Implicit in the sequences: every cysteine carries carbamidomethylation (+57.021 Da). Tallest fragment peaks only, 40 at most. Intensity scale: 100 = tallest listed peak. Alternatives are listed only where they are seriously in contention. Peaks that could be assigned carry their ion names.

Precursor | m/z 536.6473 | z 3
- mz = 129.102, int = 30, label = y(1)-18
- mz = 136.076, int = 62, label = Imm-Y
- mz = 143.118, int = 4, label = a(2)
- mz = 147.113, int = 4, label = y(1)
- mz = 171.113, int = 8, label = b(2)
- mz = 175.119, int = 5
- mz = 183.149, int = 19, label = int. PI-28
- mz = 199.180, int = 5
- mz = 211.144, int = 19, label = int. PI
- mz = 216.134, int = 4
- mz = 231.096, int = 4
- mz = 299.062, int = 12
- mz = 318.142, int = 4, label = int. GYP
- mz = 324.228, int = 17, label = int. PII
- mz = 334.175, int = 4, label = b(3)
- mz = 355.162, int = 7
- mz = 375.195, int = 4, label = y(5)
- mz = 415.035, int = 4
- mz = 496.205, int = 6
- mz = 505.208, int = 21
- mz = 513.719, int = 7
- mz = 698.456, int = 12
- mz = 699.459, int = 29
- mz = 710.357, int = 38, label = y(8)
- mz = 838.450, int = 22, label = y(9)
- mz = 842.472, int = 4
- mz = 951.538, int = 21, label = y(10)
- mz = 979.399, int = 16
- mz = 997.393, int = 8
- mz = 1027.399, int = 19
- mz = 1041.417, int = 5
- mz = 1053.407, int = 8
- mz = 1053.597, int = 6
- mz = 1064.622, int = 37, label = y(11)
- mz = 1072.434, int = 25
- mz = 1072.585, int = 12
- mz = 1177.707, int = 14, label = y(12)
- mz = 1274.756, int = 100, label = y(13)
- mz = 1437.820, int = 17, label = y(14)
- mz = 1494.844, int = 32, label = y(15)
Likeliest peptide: IGYPIIIKPTHGGGGK
Match confidence: near certain
Modifications: none
Mass error: +0.3 ppm
Cleavages seen: 10 of 15

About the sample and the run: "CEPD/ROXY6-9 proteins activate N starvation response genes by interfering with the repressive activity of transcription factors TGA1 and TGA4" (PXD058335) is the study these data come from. The sample is from Arabidopsis thaliana. Conditions of this sample: strain: Col-0; material: root; treatment: biotin 150 µM, 1 h; extract: streptavidin pull-down of biotinylated proteins. Protease for the digest: trypsin. MS/MS acquired on Q Exactive HF. Fragment peaks have been charge-reduced to 1+ wherever their charge could be determined.